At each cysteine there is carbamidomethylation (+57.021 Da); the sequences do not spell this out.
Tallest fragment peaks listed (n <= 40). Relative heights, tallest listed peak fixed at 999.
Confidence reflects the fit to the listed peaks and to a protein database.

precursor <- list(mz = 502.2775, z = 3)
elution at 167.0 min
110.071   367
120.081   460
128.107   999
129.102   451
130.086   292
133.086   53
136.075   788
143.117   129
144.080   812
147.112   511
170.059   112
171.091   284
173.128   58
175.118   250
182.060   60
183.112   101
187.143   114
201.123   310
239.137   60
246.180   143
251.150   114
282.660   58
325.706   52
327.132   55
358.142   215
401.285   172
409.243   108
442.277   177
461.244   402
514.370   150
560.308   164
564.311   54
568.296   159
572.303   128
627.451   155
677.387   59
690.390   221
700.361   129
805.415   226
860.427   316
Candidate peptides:
#1 (ac)-LTLHGLQQYYVK 99%
Elemental formula: C71H109N17O19; Explained intensity: 47%; Order not shown by the fragments: L1-L3, H4-G5
What each peak is:
147.11 y1
246.18 y2
409.24 y3
572.30 y4
700.36 y5
568.30 y9++
564.31 b5
282.66 b5++
677.39 b6
129.10 y1-H2O
130.09 y1-NH3
239.14 b2-H2O
128.11 a1
251.15 int. LH
327.13 int. YY
110.07 immonium H
136.08 immonium Y

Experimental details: The sample derives from Homo sapiens. The sample: strain: K562; treatment: none (nuclear proteome); extract: nuclear extract, FASP digest; method: label-free, SAX fractionation; fraction: SAX pH 8. Digestion was done with trypsin. The peptide ions were fragmented by HCD.